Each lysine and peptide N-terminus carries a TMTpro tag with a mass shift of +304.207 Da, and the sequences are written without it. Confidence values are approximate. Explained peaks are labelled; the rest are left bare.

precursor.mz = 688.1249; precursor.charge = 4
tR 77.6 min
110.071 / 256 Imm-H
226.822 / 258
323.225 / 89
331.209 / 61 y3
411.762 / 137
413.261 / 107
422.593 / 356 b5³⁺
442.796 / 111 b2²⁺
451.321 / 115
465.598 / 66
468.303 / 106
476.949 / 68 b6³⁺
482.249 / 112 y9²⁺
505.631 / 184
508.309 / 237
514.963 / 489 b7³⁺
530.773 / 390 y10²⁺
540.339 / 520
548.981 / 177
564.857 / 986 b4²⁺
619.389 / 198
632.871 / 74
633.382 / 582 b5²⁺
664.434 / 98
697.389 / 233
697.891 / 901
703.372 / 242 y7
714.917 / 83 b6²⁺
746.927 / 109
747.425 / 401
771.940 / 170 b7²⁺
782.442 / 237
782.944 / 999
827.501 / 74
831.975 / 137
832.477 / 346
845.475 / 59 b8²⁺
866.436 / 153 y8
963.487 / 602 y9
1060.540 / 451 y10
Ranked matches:
1) KFMLHYNFPPYSVGEVGR: 0.99
PTMs: only the fixed ones
Elemental formula: C117[13C]14H195N27[15N]4O31S
Calculated monoisotopic mass: 2748.4707 Da
Precursor error: -0.1 ppm
Cleavages seen: 10 of 17
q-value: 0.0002
Organism: Bdellovibrio bacteriovorus

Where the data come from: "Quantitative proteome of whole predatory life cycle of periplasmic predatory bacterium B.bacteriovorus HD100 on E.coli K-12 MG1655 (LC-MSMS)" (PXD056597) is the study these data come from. The specimen is from Bdellovibrio bacteriovorus HD100. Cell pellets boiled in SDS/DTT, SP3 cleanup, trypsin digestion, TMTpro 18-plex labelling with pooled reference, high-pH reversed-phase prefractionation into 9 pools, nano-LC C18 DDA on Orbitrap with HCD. The proteins were cleaved with trypsin. MS used: Orbitrap Fusion Lumos.